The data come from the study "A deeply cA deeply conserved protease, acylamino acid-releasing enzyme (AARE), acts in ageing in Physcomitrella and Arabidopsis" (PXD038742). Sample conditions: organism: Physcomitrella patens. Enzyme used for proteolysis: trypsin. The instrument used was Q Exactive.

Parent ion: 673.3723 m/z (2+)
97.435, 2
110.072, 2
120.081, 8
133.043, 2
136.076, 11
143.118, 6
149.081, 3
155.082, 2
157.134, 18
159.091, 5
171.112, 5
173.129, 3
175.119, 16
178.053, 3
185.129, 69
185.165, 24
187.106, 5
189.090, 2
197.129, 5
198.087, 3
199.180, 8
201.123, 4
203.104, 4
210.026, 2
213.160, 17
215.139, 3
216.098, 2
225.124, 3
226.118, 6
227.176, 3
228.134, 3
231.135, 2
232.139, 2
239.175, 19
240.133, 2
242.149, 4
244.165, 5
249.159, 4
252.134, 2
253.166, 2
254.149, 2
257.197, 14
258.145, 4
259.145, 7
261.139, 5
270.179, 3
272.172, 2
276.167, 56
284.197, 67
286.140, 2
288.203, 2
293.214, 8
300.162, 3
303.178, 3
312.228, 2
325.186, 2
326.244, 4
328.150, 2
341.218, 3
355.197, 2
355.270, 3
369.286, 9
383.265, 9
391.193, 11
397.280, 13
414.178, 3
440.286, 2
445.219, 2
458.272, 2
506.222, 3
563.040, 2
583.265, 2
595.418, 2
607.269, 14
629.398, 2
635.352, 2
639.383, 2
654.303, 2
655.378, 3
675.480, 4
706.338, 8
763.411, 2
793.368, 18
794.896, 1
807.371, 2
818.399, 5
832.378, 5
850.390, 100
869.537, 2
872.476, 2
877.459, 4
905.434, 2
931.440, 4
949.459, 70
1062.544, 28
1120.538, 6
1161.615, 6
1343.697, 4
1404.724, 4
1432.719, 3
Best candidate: IAVIVGSVTDDTR
Posterior probability: 99%
Could also be: none in contention
Theoretical neutral mass: 1344.7249 Da | Intensity explained: 69% | From protein: Large ribosomal subunit protein uL15/eL18 domain-containing protein (LOC112286733, A9S3J2)
Marked peaks: AV-CO internal = 143.118 | a2 = 157.134 | AV internal = 171.112 | VT-CO internal = 173.129 | y1 = 175.119 | b2 = 185.129 | VI-CO internal = 185.165 | SV internal = 187.106 | VT internal = 201.123 | VI internal = 213.160 | IVG internal = 270.179 | y2 = 276.167 | b3 = 284.197 | VIV internal = 312.228 | a4 = 369.286 | AVIV internal = 383.265 | y3 = 391.193 | b4 = 397.280 | y4 = 506.222 | y5 = 607.269 | y6 = 706.338 | y7 = 793.368 | y8-H2O = 832.378 | y8 = 850.390 | y9 = 949.459 | y10 = 1062.544 | y11 = 1161.615